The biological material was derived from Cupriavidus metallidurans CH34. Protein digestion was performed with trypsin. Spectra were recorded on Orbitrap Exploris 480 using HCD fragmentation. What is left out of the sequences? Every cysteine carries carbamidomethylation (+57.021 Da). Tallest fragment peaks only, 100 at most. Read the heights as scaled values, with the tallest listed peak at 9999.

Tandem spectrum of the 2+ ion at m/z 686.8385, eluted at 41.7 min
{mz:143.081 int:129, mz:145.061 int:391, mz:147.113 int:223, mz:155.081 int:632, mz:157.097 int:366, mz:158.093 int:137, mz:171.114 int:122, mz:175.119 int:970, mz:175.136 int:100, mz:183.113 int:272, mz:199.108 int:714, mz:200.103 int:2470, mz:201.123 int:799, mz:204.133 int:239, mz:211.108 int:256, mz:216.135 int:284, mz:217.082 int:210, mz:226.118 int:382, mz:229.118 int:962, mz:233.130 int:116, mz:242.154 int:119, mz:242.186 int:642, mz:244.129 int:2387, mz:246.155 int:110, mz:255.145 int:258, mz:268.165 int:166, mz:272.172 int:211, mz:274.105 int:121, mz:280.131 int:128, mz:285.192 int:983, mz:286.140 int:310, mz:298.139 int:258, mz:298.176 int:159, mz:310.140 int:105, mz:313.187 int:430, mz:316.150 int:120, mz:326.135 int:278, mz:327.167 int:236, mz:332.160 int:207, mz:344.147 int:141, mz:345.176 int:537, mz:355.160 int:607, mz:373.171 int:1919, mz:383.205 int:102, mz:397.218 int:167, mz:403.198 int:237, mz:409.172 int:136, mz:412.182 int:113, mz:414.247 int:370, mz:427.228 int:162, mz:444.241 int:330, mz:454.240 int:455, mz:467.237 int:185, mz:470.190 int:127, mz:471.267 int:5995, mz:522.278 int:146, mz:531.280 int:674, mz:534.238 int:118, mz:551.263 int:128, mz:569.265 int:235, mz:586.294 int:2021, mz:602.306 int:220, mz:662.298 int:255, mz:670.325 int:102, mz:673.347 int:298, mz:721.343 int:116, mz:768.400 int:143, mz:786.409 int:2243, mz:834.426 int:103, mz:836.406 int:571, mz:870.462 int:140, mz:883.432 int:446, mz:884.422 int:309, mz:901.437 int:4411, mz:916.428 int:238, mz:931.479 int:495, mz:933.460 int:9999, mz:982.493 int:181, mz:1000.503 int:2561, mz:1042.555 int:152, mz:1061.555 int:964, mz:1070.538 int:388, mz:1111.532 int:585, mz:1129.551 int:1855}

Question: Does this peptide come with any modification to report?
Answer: No modification to report.

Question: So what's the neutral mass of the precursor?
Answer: First m/z − 1.00728, then × 2: 1371.662 Da.

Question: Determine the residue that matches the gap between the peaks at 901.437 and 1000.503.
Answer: The gap amounts to 99.066; the matching residue is valine (V) at residue mass 99.068.

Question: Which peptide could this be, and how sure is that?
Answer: SGVEVDTVDGPAAR
How sure: 0.99
Alternative assignments: none

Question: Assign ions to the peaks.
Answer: 143.081 -> int. AA, 145.061 -> b2+, 155.081 -> int. GP, 157.097 -> int. GV, 158.093 -> y1-NH3+, 175.119 -> y1+, 183.113 -> int. TV-H2O, 201.123 -> int. TV, 211.108 -> int. VE-H2O, 216.135 -> a3+, 217.082 -> int. DT, 226.118 -> b3-H2O+, 229.118 -> int. VE, 244.129 -> b3+, 246.155 -> y2+, 286.140 -> int. GVE, 298.139 -> int. VDT-H2O, 316.150 -> int. VDT, 326.135 -> int. EVD-H2O, 344.147 -> int. EVD, 345.176 -> a4+, 355.160 -> b4-H2O+, 373.171 -> b4+, 397.218 -> y4-NH3+, 414.247 -> y4+, 454.240 -> y5-NH3+, 471.267 -> y5+, 586.294 -> y6+, 768.400 -> y8-H2O+, 786.409 -> y8+, 883.432 -> y9-H2O+, 901.437 -> y9+, 982.493 -> y10-H2O+, 1000.503 -> y10+, 1111.532 -> y11-H2O+, 1129.551 -> y11+
Probable second peptide in the scan: AGALKPYAAMQPR, 2+, precursor 687.37. Ions: 200.103 -> b3+, 272.172 -> y2+, 313.187 -> b4+, 602.306 -> y5+, 673.347 -> y6+, 836.406 -> y7+, 933.460 -> y8+, 1061.555 -> y9+